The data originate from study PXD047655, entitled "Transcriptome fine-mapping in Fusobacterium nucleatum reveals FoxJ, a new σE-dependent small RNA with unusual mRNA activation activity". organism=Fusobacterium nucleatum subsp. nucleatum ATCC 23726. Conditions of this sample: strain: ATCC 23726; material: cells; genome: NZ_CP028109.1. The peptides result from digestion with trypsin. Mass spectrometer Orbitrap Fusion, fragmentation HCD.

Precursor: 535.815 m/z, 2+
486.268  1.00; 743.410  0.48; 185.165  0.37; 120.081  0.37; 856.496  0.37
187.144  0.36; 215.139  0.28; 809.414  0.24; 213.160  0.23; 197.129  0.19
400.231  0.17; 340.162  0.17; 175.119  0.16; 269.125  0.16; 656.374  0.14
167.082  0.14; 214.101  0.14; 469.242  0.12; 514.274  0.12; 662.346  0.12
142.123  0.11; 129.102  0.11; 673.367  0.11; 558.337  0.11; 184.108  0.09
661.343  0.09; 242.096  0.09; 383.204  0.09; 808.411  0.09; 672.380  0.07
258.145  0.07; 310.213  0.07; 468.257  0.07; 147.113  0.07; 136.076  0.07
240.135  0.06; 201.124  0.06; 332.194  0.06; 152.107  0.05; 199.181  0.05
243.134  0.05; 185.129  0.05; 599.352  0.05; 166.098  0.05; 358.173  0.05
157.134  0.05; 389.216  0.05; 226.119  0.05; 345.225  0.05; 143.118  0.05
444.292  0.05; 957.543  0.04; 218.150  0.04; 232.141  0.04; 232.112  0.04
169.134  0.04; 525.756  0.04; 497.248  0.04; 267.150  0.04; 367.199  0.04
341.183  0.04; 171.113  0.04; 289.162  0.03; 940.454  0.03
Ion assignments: 486.268 is y5, 743.410 is y8, 856.496 is y9, 187.144 is a2, 215.139 is b2, 197.129 is b2-H2O, 340.162 is int. PGNA, 269.125 is int. PGN, 656.374 is y7, 469.242 is y5-NH3, 129.102 is y1-H2O, 258.145 is int. LSG, 310.213 is b3-H2O, 147.113 is y1, 240.135 is int. LSG-H2O, 201.124 is y2-NH3, 332.194 is y3, 599.352 is y6, 389.216 is y4, 143.118 is int. GL-CO, 957.543 is y10, 218.150 is y2, 171.113 is int. GL
Hits:
#1 LTLSGLPGNAK - confident, 99%
Monoisotopic mass: 1069.6132 Da | Explained intensity: 51% | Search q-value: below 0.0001 | Source protein: AlgX/AlgJ SGNH hydrolase-like domain-containing protein (HMPREF0397_1937, D5RFF2) | Location: 405-415 | Protein's organism: Fusobacterium nucleatum | Observed mass: 1069.615 Da